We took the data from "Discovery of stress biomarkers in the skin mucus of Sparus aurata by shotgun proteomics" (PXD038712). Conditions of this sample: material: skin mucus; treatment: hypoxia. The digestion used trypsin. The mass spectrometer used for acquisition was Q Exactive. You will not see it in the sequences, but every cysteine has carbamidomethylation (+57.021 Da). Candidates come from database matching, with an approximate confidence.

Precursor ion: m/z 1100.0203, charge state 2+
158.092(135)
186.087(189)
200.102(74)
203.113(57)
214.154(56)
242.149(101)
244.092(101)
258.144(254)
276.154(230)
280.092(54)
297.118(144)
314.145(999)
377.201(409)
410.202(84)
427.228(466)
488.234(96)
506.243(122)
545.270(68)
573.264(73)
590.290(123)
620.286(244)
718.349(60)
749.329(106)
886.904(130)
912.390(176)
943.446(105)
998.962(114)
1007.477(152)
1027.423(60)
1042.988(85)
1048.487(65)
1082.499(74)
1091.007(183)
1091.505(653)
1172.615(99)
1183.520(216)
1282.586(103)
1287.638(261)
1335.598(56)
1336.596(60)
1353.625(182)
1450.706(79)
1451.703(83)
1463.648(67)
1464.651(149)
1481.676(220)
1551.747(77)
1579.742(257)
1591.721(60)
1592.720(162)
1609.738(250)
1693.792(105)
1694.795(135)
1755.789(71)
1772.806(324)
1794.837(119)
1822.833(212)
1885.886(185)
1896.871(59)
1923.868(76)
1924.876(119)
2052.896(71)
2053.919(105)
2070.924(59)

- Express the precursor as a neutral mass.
  Neutral mass: 2198.026 Da; formula: (m/z − 1.00728) × 2.

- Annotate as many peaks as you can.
  276.154  y2 +EK
377.201  y3 +T
506.243  y4 +E
620.286  y5 +N
749.329  y6 +E
912.390  y7 +Y
1027.423  y8 +D
1183.520  y9 +R
1282.586  y10 +V
1353.625  y11 +A
1481.676  y12 +Q
1609.738  y13 +Q
1772.806  y14 +Y
886.904  y14++
1885.886  y15 +L
943.446  y15++
1007.477  y16++ +Q
1042.988  y17++ +A
186.087  b2 +NA
314.145  b3 +Q
427.228  b4 +L
590.290  b5 +Y
718.349  b6 +Q
1172.615  b10
1287.638  b11 +D
1450.706  b12 +Y
1579.742  b13 +E
1693.792  b14 +N
1822.833  b15 +E
1923.868  b16 +T
258.144  y2-H2O
488.234  y4-H2O
1336.596  y11-NH3
1464.651  y12-NH3
1591.721  y13-H2O
1592.720  y13-NH3
1755.789  y14-NH3
998.962  y16-NH3++
297.118  b3-NH3
410.202  b4-NH3
573.264  b5-NH3
158.092  a2
1551.747  a13
1794.837  a15
1091.007  parent-H2O++
1091.505  parent-NH3++
200.102  internal AQ
214.154  internal QL-CO
242.149  internal QL
244.092  internal EN
1451.703  b12 iso1
1694.795  b14 iso1
1924.876  b16 iso1

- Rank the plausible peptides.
  NAQLYQQAVRDYENETEK - high, 99%